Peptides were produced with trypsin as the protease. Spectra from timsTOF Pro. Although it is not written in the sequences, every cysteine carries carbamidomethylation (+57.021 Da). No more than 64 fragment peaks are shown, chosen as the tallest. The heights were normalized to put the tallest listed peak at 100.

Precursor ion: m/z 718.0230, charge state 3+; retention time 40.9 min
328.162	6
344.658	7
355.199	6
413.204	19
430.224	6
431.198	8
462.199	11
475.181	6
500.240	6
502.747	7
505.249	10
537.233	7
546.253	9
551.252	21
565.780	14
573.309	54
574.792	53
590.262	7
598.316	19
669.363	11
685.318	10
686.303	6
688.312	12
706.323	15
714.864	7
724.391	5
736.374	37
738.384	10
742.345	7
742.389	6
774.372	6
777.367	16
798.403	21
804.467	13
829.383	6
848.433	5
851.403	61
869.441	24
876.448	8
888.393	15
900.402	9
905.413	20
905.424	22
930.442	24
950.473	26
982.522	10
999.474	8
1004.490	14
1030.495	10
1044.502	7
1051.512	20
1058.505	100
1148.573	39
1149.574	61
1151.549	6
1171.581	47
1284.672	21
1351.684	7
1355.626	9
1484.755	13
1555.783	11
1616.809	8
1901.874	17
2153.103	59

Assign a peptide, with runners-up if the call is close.
AMLDFQAAGVPTVDYGNNIR
Confidence: 99%

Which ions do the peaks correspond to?
573.31 = y5 | 736.37 = y6 | 851.40 = y7 | 950.47 = y8 | 1051.51 = y9 | 1148.57 = y10 | 574.79 = y10^2 | 431.20 = b4 | 706.32 = b6 | 777.37 = b7 | 905.41 = b9 | 1004.49 = b10 | 565.78 = y10-18^2 | 714.86 = y14-18^2 | 688.31 = b6-18 | 888.39 = b9-17 | 328.16 = int(QAAG) | 355.20 = int(GVPT) | 413.20 = int(PTVD) | 462.20 = int(DFQA)
Likely interfering peptide: HNDLAHLEQLLAEAPADAPK, charge 3, m/z 718.37; its peaks: 669.36 = y7 | 798.40 = y8 | 869.44 = y9 | 930.44 = b8 | 982.52 = y10 | 1058.51 = b9 | 1171.58 = b10 | 1284.67 = b11 | 1484.76 = b13 | 1555.78 = b14